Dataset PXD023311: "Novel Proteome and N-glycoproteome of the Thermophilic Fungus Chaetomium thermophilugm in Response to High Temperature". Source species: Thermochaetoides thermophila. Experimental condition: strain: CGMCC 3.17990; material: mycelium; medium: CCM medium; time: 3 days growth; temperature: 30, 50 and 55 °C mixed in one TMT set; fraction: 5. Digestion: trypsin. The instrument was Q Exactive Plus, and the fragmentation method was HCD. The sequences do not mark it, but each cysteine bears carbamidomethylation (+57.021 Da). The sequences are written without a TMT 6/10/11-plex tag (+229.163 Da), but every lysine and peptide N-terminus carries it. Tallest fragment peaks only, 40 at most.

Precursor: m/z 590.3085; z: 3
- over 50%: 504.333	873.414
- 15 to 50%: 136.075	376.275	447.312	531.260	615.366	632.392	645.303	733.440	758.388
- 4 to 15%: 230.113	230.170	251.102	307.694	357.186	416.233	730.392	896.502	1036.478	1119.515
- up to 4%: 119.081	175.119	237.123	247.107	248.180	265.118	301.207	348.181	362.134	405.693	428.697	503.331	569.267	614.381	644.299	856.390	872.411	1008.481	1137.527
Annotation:
376.275 y1
447.312 y2
504.333 y3
632.392 y4
733.440 y5
896.502 y6
301.207 b1
416.233 b2
531.260 b3
645.303 b4
758.388 b5
873.414 b6
1036.478 b7
1137.527 b8
614.381 y4-H2O
615.366 y4-NH3
856.390 b6-NH3
1119.515 b8-H2O
730.392 a5
1008.481 a7
230.113 internal-TQ
237.123 internal-YT-CO
247.107 internal-YT-H2O
265.118 internal-YT
136.075 Y immonium
230.170 cleaved tag
Call: ADDNLDYTQGAK
Est. probability: 0.99
Could also be: none close
Modifications: only the fixed ones
Calculated monoisotopic mass: 1767.9045 Da
Precursor error: -0.5 ppm
Share of listed intensity explained: 91%
Bond coverage: 11 of 11
From protein: dynamin GTPase (CTHT_0059440, G0SER5)
Taxon: Chaetomium thermophilum
Neutral mass: 1767.904 Da
Residues the ladder does not order: none